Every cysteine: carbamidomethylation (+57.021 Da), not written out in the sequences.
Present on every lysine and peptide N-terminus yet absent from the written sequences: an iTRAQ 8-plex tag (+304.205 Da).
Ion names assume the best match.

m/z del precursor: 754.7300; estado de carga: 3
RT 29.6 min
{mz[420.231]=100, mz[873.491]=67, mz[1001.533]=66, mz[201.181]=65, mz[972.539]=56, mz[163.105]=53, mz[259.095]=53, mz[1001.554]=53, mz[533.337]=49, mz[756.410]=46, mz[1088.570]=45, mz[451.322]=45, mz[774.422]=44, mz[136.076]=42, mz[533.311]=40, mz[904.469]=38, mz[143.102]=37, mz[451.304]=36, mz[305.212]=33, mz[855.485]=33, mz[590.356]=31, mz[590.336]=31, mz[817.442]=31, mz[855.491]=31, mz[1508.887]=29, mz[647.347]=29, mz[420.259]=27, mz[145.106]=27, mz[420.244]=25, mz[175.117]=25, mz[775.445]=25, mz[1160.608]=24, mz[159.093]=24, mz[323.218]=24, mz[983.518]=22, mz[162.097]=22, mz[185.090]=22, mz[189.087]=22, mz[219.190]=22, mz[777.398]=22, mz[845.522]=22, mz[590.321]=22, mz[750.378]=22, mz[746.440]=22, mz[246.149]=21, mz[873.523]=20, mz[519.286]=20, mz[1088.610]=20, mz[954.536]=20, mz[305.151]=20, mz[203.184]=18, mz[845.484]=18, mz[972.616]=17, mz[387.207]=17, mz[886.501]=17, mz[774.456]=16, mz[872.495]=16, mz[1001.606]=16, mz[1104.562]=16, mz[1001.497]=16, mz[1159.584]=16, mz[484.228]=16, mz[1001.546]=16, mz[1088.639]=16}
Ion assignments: {"y1": 175.117, "y5": 519.286, "y6": 647.347, "y8": 817.442, "y9": 904.469, "y10": 1001.533, "y11": 1088.570, "y12": 1159.584, "b1": 420.244, "b2": 533.311, "b3": 590.336, "b5": 774.422, "b6": 873.491, "b7": 972.539, "y10-H2O": 983.518, "b5-H2O": 756.410, "b6-H2O": 855.485, "b7-H2O": 954.536, "whole tag": 305.212}
Likeliest peptide: DIGPSVVMASPSGLQSGLSR, probability 99%
Mods: only the fixed ones
Theoretical neutral mass: 2261.1992 Da
Backbone bonds with an ion: 14 of 19
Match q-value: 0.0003
Measured neutral mass: 2261.168 Da
Order taken from the database: P4-S5, G13-L14, S16-S19

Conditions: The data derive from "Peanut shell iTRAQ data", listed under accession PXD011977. Species sampled: Arachis hypogaea. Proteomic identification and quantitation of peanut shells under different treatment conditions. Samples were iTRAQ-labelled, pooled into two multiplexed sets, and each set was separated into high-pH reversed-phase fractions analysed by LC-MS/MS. Recorded for this sample: run type: fraction series; material: shell; extract: high-pH reversed-phase peptide fraction; itraq channels: mixed treatment conditions. Protein digestion was performed with trypsin. Recorded on TripleTOF 5600.